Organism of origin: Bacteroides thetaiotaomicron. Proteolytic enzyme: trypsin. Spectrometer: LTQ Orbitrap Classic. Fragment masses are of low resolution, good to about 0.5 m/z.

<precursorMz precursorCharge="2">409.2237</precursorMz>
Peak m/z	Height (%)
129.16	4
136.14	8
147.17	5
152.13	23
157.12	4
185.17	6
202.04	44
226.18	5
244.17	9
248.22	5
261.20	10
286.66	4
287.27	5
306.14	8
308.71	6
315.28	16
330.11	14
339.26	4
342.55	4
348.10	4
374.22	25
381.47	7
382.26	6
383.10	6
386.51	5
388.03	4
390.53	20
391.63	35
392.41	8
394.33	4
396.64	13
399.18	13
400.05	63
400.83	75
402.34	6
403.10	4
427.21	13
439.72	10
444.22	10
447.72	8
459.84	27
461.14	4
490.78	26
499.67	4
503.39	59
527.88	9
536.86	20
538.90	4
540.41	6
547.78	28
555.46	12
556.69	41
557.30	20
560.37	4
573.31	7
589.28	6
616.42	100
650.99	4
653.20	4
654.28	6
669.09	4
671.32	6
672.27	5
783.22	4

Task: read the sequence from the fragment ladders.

In neutral form, the 2+ precursor at m/z 409.2237 has a mass of 816.433 Da.

We read the y series from the C-terminus, starting from water plus a proton (19.018):
y1 147.17: +128.15 = K/Q
y2 261.20: +114.03 = N
y3 374.22: +113.02 = L/I
y4 503.39: +129.17 = E
y5 616.42: +113.03 = L/I
From the end of the y ladder to the whole peptide (MH+): 201.02 = a gap (could be N + S, in either order)

From a start of one proton (1.007), the b ions read from the N-terminal end:
b2 202.04: +201.03 = a gap (could be N + S, in either order)
b3 315.28: +113.24 = L/I
b4 444.22: +128.94 = E
b5 557.30: +113.08 = L/I
b6 671.32: +114.02 = N
End of the b ladder to MH+ - H2O: 128.11 = K/Q

Sequence with mass gaps: <201.03>LELN(K/Q). Any L could be I.

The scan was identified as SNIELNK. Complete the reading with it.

SN weighs 201.075, for the gap of 201.03.
The peptide's calculated mass is 816.434 Da.

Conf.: 98%
Peak labels: 129.16 -> y1-H2O | 147.17 -> y1 | 185.17 -> b2-NH3 | 202.04 -> b2 | 244.17 -> y2-NH3 | 261.20 -> y2 | 287.27 -> a3 | 308.71 -> y5^2 | 315.28 -> b3 | 374.22 -> y3 | 400.05 -> precursor-H2O^2 | 427.21 -> b4-NH3 | 444.22 -> b4 | 503.39 -> y4 | 557.30 -> b5 | 616.42 -> y5 | 654.28 -> b6-NH3 | 671.32 -> b6